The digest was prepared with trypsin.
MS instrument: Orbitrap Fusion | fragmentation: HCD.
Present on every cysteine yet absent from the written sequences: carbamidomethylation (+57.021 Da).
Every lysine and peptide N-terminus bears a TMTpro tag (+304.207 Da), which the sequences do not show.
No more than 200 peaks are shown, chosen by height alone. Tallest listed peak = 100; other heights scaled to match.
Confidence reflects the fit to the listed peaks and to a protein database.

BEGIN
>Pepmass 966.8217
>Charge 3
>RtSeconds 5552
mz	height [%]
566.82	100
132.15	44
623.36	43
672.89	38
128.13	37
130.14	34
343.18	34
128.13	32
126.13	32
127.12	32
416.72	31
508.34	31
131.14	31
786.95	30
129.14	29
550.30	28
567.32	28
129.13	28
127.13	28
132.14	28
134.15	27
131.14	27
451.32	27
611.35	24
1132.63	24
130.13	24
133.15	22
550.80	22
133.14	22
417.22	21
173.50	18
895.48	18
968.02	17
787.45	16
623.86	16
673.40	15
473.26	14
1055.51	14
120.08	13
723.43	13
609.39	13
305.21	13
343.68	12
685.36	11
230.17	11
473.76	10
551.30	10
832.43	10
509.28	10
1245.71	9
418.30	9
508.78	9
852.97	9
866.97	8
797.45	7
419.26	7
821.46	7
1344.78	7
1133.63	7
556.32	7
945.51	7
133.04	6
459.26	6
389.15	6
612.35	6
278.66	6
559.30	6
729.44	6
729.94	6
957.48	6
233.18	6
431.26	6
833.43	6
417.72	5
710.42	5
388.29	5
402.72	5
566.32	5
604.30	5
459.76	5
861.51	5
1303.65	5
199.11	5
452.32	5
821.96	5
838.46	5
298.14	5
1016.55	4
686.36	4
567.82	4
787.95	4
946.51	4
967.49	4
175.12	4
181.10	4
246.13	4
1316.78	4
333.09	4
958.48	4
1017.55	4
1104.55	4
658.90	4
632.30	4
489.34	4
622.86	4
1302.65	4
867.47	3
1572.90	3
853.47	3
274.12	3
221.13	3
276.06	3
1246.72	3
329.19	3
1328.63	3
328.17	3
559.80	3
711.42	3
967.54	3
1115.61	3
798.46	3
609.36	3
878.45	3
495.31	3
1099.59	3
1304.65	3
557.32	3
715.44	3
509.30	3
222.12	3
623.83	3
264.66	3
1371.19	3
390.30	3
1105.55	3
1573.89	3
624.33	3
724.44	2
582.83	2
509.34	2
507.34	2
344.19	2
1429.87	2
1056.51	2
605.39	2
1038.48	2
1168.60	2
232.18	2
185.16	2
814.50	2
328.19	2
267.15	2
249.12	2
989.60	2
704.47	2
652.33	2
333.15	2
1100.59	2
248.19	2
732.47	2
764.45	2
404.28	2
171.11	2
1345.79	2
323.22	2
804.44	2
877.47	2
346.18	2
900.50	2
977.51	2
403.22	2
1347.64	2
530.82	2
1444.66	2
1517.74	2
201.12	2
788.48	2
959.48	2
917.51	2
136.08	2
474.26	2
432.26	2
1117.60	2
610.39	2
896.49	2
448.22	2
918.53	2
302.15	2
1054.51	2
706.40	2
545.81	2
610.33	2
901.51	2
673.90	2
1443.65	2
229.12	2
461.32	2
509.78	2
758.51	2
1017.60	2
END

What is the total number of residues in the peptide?
19 residues.

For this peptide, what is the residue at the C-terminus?
Lysine, K.

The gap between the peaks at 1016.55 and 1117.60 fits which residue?
With a residue mass of 101.05, threonine (T) matches the gap of 101.05.

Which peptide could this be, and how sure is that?
NHEFIATFFGQPTFCSVCK (near certain, 99%)

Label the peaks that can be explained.
- immonium F, 120.08
- reporter, 126.13
- reporter, 127.12
- reporter, 127.13
- reporter, 128.13
- reporter, 128.13
- reporter, 129.13
- reporter, 129.14
- reporter, 130.13
- reporter, 130.14
- reporter, 131.14
- reporter, 131.14
- reporter, 132.14
- reporter, 132.15
- immonium C(cam), 133.04
- reporter, 133.14
- reporter, 133.15
- reporter, 134.15
- b2++, 278.66
- tag ion, 305.21
- int PTF-H2O, 328.17
- int FGQ, 333.15
- b3++, 343.18
- b3++ iso1, 343.68
- b3++ iso2, 344.19
- int PTF, 346.18
- b4++, 416.72
- b4++ iso1, 417.22
- b4++ iso2, 417.72
- b1+, 419.26
- y1+, 451.32
- y1+ iso1, 452.32
- b5++, 473.26
- b5++ iso1, 473.76
- b5++ iso2, 474.26
- b6++, 508.78
- b6++ iso1, 509.28
- b6++ iso2, 509.78
- b7-H2O++, 550.30
- b7-H2O++ iso1, 550.80
- b7-H2O++ iso2, 551.30
- b2+, 556.32
- b2+ iso1, 557.32
- b7++, 559.30
- b7++ iso1, 559.80
- y2+, 611.35
- y2+ iso1, 612.35
- b8-H2O++, 623.83
- b8-H2O++ iso1, 624.33
- b3+, 685.36
- b3+ iso1, 686.36
- y3+, 710.42
- y3+ iso1, 711.42
- y4+, 797.45
- y4+ iso1, 798.46
- a4+, 804.44
- b4+, 832.43
- b4+ iso1, 833.43
- a5+, 917.51
- b5+, 945.51
- b5+ iso1, 946.51
- y5+, 957.48
- y5+ iso1, 958.48
- b6+, 1016.55
- b6+ iso1, 1017.55
- b7-H2O+, 1099.59
- b7-H2O+ iso1, 1100.59
- y6+, 1104.55
- y6+ iso1, 1105.55
- b7+, 1117.60
- y8+, 1302.65
- y8+ iso1, 1303.65
- y8+ iso2, 1304.65

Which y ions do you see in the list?
y1, y2, y3, y4, y5, y6 and y8.